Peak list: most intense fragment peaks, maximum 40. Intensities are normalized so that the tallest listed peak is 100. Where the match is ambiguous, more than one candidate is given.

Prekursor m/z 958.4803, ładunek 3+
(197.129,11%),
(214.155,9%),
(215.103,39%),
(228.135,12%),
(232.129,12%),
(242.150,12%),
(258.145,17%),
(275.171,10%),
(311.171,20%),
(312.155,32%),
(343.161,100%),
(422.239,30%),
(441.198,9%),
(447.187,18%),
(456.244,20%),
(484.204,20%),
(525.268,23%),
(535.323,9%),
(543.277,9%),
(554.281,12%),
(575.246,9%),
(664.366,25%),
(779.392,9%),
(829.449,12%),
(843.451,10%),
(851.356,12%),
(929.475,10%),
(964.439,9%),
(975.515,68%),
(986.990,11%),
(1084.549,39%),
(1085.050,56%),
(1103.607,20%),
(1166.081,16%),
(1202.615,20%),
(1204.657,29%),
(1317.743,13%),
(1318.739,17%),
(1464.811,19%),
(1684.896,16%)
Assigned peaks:
internal-PV 197.13
internal-QL-28 214.16
b2 215.10
internal-VQ 228.14
internal-QL 242.15
y2-17 258.15
y2 275.17
internal-PVN[Deamidated] 312.16
b3 343.16
y3 422.24
internal-PVDE 441.20
b4 456.24
internal-PVN[Deamidated]GD 484.20
b5-18 525.27
y4 535.32
b5 543.28
internal-PVDEL 554.28
y5 664.37
y6 779.39
y8 975.52
y19(2+) 1084.55
y19(2+)+i 1085.05
y9 1103.61
y20(2+) 1166.08
y10 1204.66
y11 1317.74
y11+i 1318.74
y12 1464.81
y14 1684.90
Candidates, best first:
- DVQLSYPVN[Deamidated]GDGYFLTKPVDELFQK [65%]
Neutral mass: 2872.419 Da

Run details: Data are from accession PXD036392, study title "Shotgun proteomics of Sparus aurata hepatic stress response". The sample originates from Sparus aurata. Experimental condition: material: liver; trial: overcrowding; time: 54 days. The digest was prepared with trypsin. Measurements were performed with Q Exactive as the instrument.